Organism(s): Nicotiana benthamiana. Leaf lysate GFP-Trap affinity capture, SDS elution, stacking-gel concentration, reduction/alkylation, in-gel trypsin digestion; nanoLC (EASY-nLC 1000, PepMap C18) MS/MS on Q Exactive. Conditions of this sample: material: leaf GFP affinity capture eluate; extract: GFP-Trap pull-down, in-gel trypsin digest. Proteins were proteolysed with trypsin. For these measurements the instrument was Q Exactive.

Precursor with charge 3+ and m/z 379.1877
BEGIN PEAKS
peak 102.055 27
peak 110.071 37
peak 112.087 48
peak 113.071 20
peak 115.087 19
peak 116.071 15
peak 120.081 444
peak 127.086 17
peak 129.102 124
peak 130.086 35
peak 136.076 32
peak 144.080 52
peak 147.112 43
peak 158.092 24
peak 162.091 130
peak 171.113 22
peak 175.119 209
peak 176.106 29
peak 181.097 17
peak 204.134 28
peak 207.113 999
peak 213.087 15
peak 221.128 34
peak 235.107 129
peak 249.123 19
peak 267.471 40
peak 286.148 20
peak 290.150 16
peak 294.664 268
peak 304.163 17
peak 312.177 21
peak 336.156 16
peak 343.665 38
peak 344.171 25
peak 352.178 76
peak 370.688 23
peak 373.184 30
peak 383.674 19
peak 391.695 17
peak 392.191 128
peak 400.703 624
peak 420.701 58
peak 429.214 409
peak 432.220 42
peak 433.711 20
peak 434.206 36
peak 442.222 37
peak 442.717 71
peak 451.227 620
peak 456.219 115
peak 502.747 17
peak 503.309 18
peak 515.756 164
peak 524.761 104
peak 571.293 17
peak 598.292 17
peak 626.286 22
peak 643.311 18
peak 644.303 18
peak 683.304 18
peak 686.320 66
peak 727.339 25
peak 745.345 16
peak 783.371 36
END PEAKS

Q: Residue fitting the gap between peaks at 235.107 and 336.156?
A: Delta = 101.049; match: threonine (T) (residue mass 101.048).

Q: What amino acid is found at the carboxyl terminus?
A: R, arginine.

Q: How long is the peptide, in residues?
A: The peptide is 9 residues long.

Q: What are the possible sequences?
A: SFTPDRQER [0.99]

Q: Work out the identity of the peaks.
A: imm. E (102.055); imm. R-NH3 (112.087); imm. F (120.081); y1-NH3 (158.092); y1 (175.119); a2 (207.113); int PD (213.087); int FT-CO (221.128); b2 (235.107); int FT (249.123); y6^3+ (267.471); y2-H2O (286.148); y4^2+ (294.664); y2 (304.163); b3 (336.156); b6-H2O^2+ (343.665); y5^2+ (352.178); precursor-H2O^3+ (373.184); y6-H2O^2+ (391.695); y6-NH3^2+ (392.191); y6^2+ (400.703); y3 (432.220); y7-H2O^2+ (442.222); y7-NH3^2+ (442.717); y7^2+ (451.227); y8-H2O^2+ (515.756); y8^2+ (524.761); y4-NH3 (571.293); int PDRQE (626.286); b6-H2O (686.320); y6-NH3 (783.371)